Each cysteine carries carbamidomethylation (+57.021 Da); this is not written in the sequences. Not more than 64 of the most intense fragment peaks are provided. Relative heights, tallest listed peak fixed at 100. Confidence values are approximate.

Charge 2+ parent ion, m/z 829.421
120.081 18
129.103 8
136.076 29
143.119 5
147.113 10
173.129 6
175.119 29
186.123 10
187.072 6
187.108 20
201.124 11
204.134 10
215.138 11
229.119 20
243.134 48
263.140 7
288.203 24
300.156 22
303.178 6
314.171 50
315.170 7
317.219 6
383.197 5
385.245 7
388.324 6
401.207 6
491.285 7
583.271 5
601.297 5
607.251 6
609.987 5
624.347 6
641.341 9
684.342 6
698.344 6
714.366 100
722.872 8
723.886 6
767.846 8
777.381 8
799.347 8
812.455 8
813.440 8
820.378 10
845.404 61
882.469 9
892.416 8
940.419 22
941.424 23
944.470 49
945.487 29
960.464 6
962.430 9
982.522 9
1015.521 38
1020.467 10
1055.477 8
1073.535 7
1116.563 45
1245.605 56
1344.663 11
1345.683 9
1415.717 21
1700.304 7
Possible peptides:
  IEAVETAVMPQWQR (0.99)
Modified residues: none
Calculated monoisotopic mass: 1656.8294 Da
Matched intensity: 56%
Protein: Alanine--tRNA ligase, mitochondrial (AARS2, Q5JTZ9)
Location: 828-841
Protein's organism: Homo sapiens
What each peak is: 175.119 = y1 | 201.124 = int VE-28 | 215.138 = a2 | 229.119 = int VE | 243.134 = b2 | 300.156 = int EAV | 303.178 = y2 | 314.171 = b3 | 714.366 = b7 | 813.440 = b8 | 845.404 = y6 | 944.470 = b9 | 1015.521 = y8 | 1116.563 = y9 | 1245.605 = y10 | 1344.663 = y11 | 1415.717 = y12

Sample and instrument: The sample originates from Homo sapiens. Recorded for this sample: run type: fraction series; strain: Hep3B; material: cells; health: hepatocellular carcinoma; method: Q Exactive, data-dependent LC-MS/MS; fraction: fraction 7. Fragmentation was done with HCD.